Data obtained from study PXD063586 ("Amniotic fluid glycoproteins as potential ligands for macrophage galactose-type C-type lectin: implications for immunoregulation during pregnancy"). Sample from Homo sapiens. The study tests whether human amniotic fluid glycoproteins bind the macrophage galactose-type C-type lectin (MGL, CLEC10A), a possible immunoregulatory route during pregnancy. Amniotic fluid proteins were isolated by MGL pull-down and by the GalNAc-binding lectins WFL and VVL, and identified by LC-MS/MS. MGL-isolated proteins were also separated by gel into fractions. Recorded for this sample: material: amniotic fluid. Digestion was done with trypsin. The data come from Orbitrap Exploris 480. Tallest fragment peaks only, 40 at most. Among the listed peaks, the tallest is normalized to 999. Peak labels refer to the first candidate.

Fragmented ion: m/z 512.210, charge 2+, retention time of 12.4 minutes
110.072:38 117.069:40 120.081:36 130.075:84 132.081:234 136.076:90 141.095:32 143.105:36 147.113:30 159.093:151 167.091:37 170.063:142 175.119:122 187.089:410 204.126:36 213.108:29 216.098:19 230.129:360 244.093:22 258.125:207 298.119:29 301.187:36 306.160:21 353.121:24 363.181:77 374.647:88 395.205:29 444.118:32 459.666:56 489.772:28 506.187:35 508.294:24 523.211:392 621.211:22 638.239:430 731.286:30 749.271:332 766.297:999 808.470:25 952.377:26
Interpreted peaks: y1 = 175.119; y2 = 306.160; y3 = 363.181; y4 = 523.211; y5 = 638.239; y6 = 766.297; y7 = 952.377; b2 = 258.125; y4-NH3 = 506.187; y5-NH3 = 621.211; y6-NH3 = 749.271; y6-H2O²⁺ = 374.647; a2 = 230.129; internal QD-CO = 216.098; internal QD = 244.093; immonium W = 159.093
Interpretation: AWQDC[+57.0215]GMR
Posterior probability: 99%
Theoretical neutral mass: 1022.4062 Da
Bond coverage: 7 of 7
Source protein: Fetuin-B (FETUB, Q9UGM5)
Protein positions: 100-107
Taxon: Homo sapiens
Precursor neutral mass: 1022.405 Da